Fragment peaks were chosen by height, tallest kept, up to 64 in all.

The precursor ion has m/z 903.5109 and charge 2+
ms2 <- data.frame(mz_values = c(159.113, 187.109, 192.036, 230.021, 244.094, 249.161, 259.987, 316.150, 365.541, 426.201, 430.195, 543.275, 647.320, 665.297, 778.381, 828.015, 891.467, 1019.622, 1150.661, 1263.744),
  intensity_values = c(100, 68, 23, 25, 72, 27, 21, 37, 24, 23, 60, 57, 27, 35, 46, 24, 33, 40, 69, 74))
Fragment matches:
- a(2), 159.11
- y(10), 1263.74
- int EN, 244.09
- y(9), 1150.66
- b(2), 187.11
- b(4), 430.20
- b(5), 543.28
- y(8), 1019.62
- b(3), 316.15
Suggested sequence: SVENIIMYEQIILLK [90%]
Modified residues: none; Formula: C83H140N18O24S; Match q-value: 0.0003; Precursor neutral mass: 1805.007 Da

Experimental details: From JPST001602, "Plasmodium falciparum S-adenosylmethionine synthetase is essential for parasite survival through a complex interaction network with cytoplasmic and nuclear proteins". Sample conditions: organism: Plasmodium falciparum; strain: NF54; extract: streptavidin pull-down of biotinylated proteins; method: nanoLC-MS/MS Orbitrap Exploris 480 DDA positive mode. Digestion was done with trypsin. Precursors were fragmented using HCD.